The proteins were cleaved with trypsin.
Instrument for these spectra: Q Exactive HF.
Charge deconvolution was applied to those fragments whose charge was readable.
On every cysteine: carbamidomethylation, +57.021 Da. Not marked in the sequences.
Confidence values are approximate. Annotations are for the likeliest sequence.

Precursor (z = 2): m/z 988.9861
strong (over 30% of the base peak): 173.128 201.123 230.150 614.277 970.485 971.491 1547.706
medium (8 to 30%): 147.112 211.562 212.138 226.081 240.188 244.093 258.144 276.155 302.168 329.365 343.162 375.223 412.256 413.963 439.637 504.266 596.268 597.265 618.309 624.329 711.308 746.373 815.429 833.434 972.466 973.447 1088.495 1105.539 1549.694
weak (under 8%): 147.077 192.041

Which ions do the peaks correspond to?
147.112 → y1 +K
276.155 → y2 +E
375.223 → y3 +V
504.266 → y4 +E
1105.539 → y9
1547.706 → y13
201.123 → b2 +SL
302.168 → b3 +T
258.144 → y2-H2O
412.256 → b4-H2O
173.128 → a2

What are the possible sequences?
SLTKPETDKEQESEVEK
Chance of being right: 99%

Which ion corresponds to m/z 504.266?
m/z: 504.266 | Ion: y4 | Description: the last 4 residues (EVEK), charge 1+

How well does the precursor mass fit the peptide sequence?
The calculated m/z equals 988.9866; accordingly, the error equals -0.5 ppm.